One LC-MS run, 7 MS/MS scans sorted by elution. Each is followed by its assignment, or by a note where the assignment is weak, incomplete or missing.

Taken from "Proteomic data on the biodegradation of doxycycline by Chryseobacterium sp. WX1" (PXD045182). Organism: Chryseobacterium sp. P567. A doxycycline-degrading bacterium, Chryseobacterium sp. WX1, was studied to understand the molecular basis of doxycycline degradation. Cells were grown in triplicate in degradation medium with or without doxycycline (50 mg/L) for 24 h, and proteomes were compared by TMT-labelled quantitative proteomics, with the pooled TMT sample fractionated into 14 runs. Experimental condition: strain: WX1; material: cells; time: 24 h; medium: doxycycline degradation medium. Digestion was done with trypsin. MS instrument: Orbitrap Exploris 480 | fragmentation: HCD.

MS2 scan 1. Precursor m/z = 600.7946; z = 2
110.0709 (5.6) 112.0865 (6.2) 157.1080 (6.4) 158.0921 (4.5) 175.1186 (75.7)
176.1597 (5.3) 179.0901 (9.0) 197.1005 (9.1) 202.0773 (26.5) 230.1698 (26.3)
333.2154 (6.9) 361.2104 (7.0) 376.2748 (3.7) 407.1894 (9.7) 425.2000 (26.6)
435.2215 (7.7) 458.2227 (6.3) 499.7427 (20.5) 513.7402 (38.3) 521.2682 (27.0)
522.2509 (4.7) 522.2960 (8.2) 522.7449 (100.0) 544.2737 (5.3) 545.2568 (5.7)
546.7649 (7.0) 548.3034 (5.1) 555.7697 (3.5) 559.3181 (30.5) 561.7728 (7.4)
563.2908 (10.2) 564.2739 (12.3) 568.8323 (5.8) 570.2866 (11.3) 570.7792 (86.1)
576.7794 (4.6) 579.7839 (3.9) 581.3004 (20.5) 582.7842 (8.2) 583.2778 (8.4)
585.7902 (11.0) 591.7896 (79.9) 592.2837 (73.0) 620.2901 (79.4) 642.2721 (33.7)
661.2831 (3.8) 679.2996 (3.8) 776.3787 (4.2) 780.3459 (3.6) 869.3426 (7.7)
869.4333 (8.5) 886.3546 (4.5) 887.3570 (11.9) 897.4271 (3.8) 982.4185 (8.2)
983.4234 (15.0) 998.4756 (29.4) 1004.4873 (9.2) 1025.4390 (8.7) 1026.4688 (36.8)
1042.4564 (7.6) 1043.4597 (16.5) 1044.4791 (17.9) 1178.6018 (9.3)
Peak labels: 175.1186 is y1 +R | 559.3181 is y5 | 361.2104 is b1 +[TMT6plex]-M | 642.2721 is b4 +SGD[Cation:Na] | 897.4271 is b7 +VGV | 1026.4688 is b8 +E | 157.1080 is y1-18 | 158.0921 is y1-17 | 679.2996 is y6-17 | 780.3459 is b6-18 | 333.2154 is a1 | 869.4333 is a7 | 998.4756 is a8 | 591.7896 is precursor-18^2+ | 592.2837 is precursor-17^2+ | 112.0865 is imm(R-17) | 230.1698 is intact tag
Possible sequences:
* [TMT6plex]-MSGDVGVER and a sodium ion in place of a proton (+21.982 Da), position not fixed by the fragments	0.90

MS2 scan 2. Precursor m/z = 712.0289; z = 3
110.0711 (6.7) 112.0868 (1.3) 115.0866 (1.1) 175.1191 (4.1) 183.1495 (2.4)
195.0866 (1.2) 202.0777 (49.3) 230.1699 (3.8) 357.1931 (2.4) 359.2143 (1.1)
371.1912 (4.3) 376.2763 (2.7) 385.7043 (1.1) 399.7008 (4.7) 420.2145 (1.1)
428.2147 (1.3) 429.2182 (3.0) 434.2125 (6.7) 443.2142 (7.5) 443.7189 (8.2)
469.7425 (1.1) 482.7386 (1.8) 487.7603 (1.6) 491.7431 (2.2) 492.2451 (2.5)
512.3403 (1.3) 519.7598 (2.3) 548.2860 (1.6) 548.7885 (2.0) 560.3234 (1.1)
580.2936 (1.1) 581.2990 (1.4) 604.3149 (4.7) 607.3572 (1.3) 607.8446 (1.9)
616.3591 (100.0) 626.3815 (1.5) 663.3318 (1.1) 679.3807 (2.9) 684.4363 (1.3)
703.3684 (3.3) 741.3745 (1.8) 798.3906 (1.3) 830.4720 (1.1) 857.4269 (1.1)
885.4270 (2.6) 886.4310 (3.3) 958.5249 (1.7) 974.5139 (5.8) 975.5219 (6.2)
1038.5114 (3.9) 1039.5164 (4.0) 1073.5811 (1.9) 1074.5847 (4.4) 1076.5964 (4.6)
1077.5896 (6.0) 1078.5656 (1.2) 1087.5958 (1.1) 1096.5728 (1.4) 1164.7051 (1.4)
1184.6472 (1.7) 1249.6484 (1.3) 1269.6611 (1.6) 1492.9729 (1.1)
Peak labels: 175.1191 is y1 +R | 580.2936 is y6 | 1038.5114 is y10 | 519.7598 is y10^2+ | 359.2143 is b1 +[TMT6plex]-E | 604.3149 is b4 +STG | 741.3745 is b5 +H | 371.1912 is b5^2+ | 798.3906 is b6 +G | 399.7008 is b6^2+ | 885.4270 is b7 +S | 443.2142 is b7^2+ | 491.7431 is b8^2+ +P | 548.2860 is b9^2+ +L | 663.3318 is y7-64 | 974.5139 is y10-64 | 487.7603 is y10-64^2+ | 1087.5958 is y11-64 | 1184.6472 is y12-64 | 434.2125 is b7-18^2+ | 482.7386 is b8-18^2+ | 857.4269 is a7 | 110.0711 is imm(H) | 112.0868 is imm(R-17) | 230.1699 is intact tag | 443.7189 is b7^2+ 13C | 492.2451 is b8^2+ 13C | 548.7885 is b9^2+ 13C | 581.2990 is y6 13C | 886.4310 is b7 13C | 975.5219 is y10-64 13C | 1039.5164 is y10 13C
Possible sequences:
* [TMT6plex]-ESTGHGSPLPTLM[Oxidation]HGGPGR picked at isotope +1	0.95
Modifications: a TMT 6/10/11-plex tag on the N-terminus and oxidation on M13; Backbone bonds with an ion: 9 of 18

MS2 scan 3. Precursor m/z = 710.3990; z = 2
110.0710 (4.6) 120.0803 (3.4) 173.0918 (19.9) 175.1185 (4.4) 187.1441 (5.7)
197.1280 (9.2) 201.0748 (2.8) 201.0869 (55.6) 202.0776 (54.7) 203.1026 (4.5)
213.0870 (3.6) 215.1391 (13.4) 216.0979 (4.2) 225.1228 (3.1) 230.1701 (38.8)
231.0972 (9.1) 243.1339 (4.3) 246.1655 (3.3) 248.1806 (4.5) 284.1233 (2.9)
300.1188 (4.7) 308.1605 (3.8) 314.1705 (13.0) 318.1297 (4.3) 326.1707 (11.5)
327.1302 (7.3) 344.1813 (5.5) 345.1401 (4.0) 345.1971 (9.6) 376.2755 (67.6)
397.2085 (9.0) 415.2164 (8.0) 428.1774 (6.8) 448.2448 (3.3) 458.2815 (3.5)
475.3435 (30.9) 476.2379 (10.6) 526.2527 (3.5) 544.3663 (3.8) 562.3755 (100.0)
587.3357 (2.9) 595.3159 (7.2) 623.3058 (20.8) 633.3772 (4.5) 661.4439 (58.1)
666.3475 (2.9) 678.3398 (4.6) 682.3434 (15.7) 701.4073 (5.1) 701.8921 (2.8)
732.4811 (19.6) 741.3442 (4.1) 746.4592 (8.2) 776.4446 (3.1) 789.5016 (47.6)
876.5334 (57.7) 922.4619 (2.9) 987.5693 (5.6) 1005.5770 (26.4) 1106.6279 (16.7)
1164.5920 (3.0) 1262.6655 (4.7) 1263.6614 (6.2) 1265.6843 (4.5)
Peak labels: 376.2755 is y1 +K[TMT6plex] | 475.3435 is y2 +V | 562.3755 is y3 +S | 661.4439 is y4 +V | 732.4811 is y5 +A | 789.5016 is y6 +G | 876.5334 is y7 +S | 1005.5770 is y8 +E | 1106.6279 is y9 +T | 201.0869 is b2 +AE | 314.1705 is b3 +L | 415.2164 is b4 +T | 544.3663 is y3-18 | 987.5693 is y8-18 | 397.2085 is b4-18 | 526.2527 is b5-18 | 741.3442 is b8-18 | 173.0918 is a2 | 187.1441 is internal LT-28 | 197.1280 is internal LT-18 | 203.1026 is internal TE-28 | 213.0870 is internal TE-18 | 215.1391 is internal LT | 216.0979 is internal SGA | 225.1228 is internal EL-18 | 231.0972 is internal TE | 243.1339 is internal EL | 300.1188 is internal TES-18 | 318.1297 is internal TES | 326.1707 is internal ELT-18 | 344.1813 is internal ELT | 345.1401 is internal ESGA | 230.1701 is intact tag
Possible sequences:
* AELTESGAVSVK[TMT6plex]	0.99
Modifications: a TMT 6/10/11-plex tag on K12; Backbone bonds with an ion: 10 of 11

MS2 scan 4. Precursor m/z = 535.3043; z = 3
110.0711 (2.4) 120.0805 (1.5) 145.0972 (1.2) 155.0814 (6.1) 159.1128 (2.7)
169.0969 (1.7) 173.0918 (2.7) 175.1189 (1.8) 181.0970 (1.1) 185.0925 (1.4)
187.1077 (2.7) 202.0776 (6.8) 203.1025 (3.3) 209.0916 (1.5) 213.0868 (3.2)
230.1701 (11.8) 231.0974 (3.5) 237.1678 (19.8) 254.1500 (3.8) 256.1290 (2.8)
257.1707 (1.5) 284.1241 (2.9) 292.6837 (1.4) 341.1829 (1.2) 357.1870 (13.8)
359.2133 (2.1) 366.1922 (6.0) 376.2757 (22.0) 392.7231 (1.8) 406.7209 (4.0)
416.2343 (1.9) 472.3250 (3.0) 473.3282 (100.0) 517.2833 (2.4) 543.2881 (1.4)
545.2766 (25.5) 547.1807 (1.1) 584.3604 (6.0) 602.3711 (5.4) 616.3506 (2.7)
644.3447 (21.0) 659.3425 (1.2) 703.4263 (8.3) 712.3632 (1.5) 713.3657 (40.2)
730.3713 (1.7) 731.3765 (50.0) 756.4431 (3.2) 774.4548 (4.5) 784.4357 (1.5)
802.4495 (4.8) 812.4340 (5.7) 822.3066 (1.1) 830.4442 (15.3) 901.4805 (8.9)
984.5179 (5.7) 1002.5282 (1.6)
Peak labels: none
Possible sequences: no reliable match

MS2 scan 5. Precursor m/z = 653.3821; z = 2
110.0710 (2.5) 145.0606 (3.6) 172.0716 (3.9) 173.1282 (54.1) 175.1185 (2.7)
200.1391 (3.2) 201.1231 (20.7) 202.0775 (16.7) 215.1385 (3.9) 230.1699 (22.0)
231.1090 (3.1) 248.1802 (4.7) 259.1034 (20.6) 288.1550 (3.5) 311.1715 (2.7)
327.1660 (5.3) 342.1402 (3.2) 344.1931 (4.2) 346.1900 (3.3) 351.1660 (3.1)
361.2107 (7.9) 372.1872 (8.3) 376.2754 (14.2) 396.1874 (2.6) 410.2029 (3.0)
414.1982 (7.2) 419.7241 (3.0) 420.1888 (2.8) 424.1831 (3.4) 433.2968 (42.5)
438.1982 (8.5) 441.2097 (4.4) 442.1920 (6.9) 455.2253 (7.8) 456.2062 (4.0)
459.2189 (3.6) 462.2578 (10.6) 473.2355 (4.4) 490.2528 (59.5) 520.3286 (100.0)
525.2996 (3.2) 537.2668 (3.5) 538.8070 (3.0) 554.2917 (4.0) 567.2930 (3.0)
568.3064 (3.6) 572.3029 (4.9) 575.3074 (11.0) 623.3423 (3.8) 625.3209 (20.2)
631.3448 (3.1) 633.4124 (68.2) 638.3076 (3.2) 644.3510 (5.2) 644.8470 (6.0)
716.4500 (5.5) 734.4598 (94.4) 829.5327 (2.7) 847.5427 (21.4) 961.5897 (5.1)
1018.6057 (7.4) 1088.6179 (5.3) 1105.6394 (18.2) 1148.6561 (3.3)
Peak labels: 376.2754 is y1 +K[TMT6plex] | 433.2968 is y2 +G | 520.3286 is y3 +S | 633.4124 is y4 +L | 734.4598 is y5 +T | 847.5427 is y6 +L | 961.5897 is y7 +N | 1018.6057 is y8 +G | 1105.6394 is y9 +S | 201.1231 is b2 +TV | 288.1550 is b3 +S | 459.2189 is b5 +GN | 572.3029 is b6 +L | 716.4500 is y5-18 | 829.5327 is y6-18 | 1088.6179 is y9-17 | 327.1660 is b4-18 | 441.2097 is b5-18 | 442.1920 is b5-17 | 554.2917 is b6-18 | 173.1282 is a2 | 145.0606 is internal SG | 172.0716 is internal GN | 215.1385 is internal LT | 259.1034 is internal SGN | 372.1872 is internal SGNL | 230.1699 is intact tag
Possible sequences:
* TVSGNLTLSGK[TMT6plex]	0.99
Modifications: a TMT 6/10/11-plex tag on K11; Backbone bonds with an ion: 9 of 10

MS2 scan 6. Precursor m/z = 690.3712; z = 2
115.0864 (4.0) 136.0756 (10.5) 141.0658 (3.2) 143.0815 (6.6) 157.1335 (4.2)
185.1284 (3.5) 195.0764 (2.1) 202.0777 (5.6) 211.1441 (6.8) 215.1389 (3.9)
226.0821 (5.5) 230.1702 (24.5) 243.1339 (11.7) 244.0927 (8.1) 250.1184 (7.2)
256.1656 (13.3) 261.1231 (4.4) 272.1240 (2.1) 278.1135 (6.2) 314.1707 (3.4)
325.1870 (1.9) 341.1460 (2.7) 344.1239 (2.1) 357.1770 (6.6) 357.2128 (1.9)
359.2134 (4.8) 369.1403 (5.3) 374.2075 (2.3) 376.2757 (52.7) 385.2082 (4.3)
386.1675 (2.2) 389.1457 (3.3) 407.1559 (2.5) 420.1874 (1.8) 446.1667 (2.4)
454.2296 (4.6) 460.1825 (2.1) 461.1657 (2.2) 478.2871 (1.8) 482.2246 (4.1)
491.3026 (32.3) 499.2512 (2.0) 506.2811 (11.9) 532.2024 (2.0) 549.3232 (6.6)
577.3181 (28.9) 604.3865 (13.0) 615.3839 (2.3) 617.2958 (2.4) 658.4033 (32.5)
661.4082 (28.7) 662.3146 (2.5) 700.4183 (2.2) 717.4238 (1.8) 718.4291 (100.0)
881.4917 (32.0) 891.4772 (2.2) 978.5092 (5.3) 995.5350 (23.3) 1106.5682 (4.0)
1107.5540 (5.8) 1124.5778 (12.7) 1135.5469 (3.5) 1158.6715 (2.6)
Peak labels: 376.2757 is y1 +K[TMT6plex] | 491.3026 is y2 +D | 604.3865 is y3 +L | 661.4082 is y4 +G | 718.4291 is y5 +G | 881.4917 is y6 +Y | 995.5350 is y7 +N | 1124.5778 is y8 +E | 143.0815 is b2 +AA | 256.1656 is b3 +I | 385.2082 is b4 +E | 499.2512 is b5 +N | 662.3146 is b6 +Y | 700.4183 is y5-18 | 978.5092 is y7-17 | 1106.5682 is y8-18 | 1107.5540 is y8-17 | 482.2246 is b5-17 | 115.0864 is a2 | 357.2128 is a4 | 157.1335 is internal AI-28 | 185.1284 is internal AI | 215.1389 is internal IE-28 | 226.0821 is internal EN-18 | 243.1339 is internal IE | 244.0927 is internal EN | 250.1184 is internal NY-28 | 278.1135 is internal NY | 314.1707 is internal AIE | 357.1770 is internal IEN | 389.1457 is internal ENY-18 | 407.1559 is internal ENY | 136.0756 is imm(Y) | 230.1702 is intact tag
Possible sequences:
* AAIENYGGLDK[TMT6plex]	0.99
Modifications: a TMT 6/10/11-plex tag on K11; Backbone bonds with an ion: 9 of 10; Protein match: Superoxide dismutase (EU348_17635, A0A411DRE6)

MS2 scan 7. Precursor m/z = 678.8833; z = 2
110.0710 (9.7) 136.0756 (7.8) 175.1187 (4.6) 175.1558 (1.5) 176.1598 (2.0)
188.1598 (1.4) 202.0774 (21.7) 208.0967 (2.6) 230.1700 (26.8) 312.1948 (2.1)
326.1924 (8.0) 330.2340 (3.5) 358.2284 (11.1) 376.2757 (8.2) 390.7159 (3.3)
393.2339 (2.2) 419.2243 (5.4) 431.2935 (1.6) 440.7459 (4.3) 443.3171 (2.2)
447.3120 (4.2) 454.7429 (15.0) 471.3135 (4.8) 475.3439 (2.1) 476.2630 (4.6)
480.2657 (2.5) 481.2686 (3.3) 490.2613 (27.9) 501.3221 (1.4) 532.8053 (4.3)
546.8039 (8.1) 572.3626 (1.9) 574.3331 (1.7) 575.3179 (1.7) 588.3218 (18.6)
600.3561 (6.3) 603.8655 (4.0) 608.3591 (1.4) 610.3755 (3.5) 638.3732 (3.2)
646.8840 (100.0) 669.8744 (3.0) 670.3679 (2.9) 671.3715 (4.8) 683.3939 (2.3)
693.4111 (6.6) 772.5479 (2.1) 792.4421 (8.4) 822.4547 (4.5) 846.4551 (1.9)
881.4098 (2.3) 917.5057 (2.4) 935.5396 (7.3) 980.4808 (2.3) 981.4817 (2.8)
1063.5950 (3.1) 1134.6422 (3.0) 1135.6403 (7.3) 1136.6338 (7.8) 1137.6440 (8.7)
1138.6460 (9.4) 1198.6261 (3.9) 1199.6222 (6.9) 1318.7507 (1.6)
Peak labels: 376.2757 is y1 +K[TMT6plex] | 447.3120 is y2 +A | 610.3755 is y3 +Y | 358.2284 is b1 +[TMT6plex]-Q | 471.3135 is b2 +L | 600.3561 is b3 +E | 981.4817 is b6 +M[Oxidation]YA | 693.4111 is y4-64 | 822.4547 is y5-64 | 935.5396 is y6-64 | 683.3939 is b4-64 | 846.4551 is b5-64 | 330.2340 is a1 | 443.3171 is a2 | 572.3626 is a3 | 646.8840 is precursor-64^2+ | 669.8744 is precursor-18^2+ | 670.3679 is precursor-17^2+ | 136.0756 is imm(Y) | 230.1700 is intact tag
Possible sequences:
* [TMT6plex]-QLEM[Oxidation]YAK[TMT6plex]	0.75